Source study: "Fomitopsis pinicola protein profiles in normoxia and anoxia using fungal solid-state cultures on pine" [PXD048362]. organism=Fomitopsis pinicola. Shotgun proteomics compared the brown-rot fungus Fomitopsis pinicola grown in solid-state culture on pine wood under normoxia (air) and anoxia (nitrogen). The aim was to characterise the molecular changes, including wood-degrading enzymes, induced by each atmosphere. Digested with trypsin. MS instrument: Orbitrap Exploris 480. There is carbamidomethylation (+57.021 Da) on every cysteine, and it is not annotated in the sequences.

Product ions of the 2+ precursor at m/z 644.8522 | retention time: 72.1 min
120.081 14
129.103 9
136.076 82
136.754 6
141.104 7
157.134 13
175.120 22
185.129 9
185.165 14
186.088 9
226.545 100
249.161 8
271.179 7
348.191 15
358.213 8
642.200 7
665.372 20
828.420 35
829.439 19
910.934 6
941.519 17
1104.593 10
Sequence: LAYLYVYERV
Estimated confidence: probable
Elemental formula: C63H93N13O16; Share of listed intensity explained: 46%; Backbone bonds with an ion: 4 of 9; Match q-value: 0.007; Residues the ladder does not order: L1-A2, V6-V10
Marked peaks: y5 at 665.372 | y6 at 828.420 | y7 at 941.519 | y8 at 1104.593 | b2 at 185.129 | b3 at 348.191 | a2 at 157.134 | imm. Y at 136.076